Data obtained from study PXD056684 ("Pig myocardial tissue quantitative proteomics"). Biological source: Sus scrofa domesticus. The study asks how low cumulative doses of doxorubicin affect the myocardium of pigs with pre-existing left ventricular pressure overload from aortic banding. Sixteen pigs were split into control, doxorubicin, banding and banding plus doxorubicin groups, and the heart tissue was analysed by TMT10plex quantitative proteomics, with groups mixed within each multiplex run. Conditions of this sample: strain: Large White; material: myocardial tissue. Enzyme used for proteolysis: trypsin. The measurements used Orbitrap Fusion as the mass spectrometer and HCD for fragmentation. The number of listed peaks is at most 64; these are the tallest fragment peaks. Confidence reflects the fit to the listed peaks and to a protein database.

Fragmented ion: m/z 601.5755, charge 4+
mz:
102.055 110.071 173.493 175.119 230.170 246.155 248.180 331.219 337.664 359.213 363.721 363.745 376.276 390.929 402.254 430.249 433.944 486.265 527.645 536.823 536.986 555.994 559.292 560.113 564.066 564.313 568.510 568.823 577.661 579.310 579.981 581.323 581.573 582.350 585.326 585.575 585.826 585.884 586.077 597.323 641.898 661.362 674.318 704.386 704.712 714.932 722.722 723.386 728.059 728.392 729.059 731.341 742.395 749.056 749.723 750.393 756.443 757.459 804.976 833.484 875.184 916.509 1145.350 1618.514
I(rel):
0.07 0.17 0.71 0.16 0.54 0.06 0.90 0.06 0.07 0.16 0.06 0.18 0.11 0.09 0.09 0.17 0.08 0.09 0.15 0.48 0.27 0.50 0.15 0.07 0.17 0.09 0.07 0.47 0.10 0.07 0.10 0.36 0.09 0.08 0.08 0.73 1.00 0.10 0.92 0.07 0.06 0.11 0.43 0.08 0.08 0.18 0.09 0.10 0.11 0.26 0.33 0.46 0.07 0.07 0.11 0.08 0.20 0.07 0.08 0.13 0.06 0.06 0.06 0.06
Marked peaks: y1 +R at 175.12 | y4++ +PK(tmt)P at 363.75 | y6++ +SK(tmt) at 585.88 | y6+++ at 390.93 | y7+++ +E at 433.94 | y8++ +E at 714.93 | b1 +(tmt)-E at 359.21 | b2 +A at 430.25 | b3 +E at 559.29 | b4 +D at 674.32 | b5 +G at 731.34 | y7-NH3++ at 641.90 | a1 at 331.22 | a2 at 402.25 | precursor-CH4SO++++ at 585.58 | precursor-NH3++++ at 597.32 | imm(E) at 102.06 | whole tag at 230.17 | precursor-CH4SO++++ iso1 at 585.83 | precursor-CH4SO++++ iso2 at 586.08
Peptide call: (tmt)-EAEDGPM(ox)EESK(tmt)PK(tmt)PR
Confidence in the match: high, 99%
Modified residues: a TMT 6/10/11-plex tag on the N-terminus, oxidation on M7, a TMT 6/10/11-plex tag on K11 and a TMT 6/10/11-plex tag on K13 | Calculated monoisotopic mass: 2402.2720 Da | Mass error: +0.4 ppm | Matched intensity: 43% | Backbone bonds with an ion: 10 of 14 | From protein: Troponin T, cardiac muscle (Tnnt2, H8WGD3) | Organism: Sus scrofa